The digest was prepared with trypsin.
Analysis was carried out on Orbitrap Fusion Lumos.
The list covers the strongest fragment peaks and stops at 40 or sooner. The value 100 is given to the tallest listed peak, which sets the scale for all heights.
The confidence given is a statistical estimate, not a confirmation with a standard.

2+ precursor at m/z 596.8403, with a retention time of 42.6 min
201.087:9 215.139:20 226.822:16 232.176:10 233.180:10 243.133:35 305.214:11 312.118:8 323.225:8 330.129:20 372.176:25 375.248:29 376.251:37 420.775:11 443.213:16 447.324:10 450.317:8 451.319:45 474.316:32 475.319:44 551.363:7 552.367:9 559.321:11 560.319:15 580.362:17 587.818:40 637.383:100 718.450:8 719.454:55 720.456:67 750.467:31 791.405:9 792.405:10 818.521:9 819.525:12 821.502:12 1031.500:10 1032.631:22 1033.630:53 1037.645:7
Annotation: {"451.32": "y1 +K(tmtpro)", "580.36": "y2 +E", "637.38": "y3 +G", "750.47": "y4 +L", "821.50": "y5 +A", "243.13": "b2 +IE", "372.18": "b3 +E", "443.21": "b4 +A", "215.14": "a2", "312.12": "int. EEA-H2O", "330.13": "int. EEA", "305.21": "whole tag"}
Candidate: IEEALGEK(tmtpro)
Match probability: 0.99
Alternatives: none found
Precursor mass error: -0.9 ppm; Intensity explained: 38%; Cleavages seen: 6 of 7; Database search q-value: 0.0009; Order not shown by the fragments: I1-E2